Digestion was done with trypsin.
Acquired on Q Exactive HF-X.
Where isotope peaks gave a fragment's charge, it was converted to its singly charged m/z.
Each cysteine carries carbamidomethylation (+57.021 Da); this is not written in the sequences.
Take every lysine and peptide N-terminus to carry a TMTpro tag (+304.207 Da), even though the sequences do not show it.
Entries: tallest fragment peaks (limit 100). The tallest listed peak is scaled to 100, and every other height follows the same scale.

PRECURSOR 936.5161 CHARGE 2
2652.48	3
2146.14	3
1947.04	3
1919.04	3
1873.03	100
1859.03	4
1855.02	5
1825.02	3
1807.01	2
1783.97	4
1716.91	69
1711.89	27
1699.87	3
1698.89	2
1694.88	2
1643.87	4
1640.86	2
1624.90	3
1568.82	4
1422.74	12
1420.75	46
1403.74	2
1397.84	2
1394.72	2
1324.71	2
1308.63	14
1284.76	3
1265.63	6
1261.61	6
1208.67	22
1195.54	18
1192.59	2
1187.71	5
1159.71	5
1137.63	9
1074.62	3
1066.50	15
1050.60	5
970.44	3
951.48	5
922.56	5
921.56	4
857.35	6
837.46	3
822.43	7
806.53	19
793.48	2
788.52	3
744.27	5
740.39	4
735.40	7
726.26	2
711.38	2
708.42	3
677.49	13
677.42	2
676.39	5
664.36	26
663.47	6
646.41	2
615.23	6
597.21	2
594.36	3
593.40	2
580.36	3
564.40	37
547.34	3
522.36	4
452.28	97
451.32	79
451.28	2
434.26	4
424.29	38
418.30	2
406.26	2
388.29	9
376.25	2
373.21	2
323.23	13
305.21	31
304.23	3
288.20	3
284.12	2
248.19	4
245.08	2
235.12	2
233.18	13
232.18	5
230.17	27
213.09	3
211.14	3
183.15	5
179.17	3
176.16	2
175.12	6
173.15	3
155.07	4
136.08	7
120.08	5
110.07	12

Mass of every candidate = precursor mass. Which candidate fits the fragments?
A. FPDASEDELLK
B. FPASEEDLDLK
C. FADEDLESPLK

Answer: A
Ion matches (b and y): 17 for A, 5 for B and 5 for C.

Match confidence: 99%
Fragment annotation: 452.28 = b1, 451.32 = y1, 1420.75 = y10, 424.29 = a1, 564.40 = y2, 305.21 = cleaved tag, 664.36 = b3, 1208.67 = y8, 806.53 = y4, 1195.54 = b8, 1066.50 = b7, 1308.63 = b9, 677.49 = y3, 1137.63 = y7, 735.40 = b4, 822.43 = b5, 615.23 = int. PDASED, 120.08 = imm(F), 951.48 = b6, 1050.60 = y6, 922.56 = y5 M+1, 921.56 = y5, 213.09 = int. PD, 788.52 = y4-H2O, 284.12 = int. PDA, 245.08 = int. ED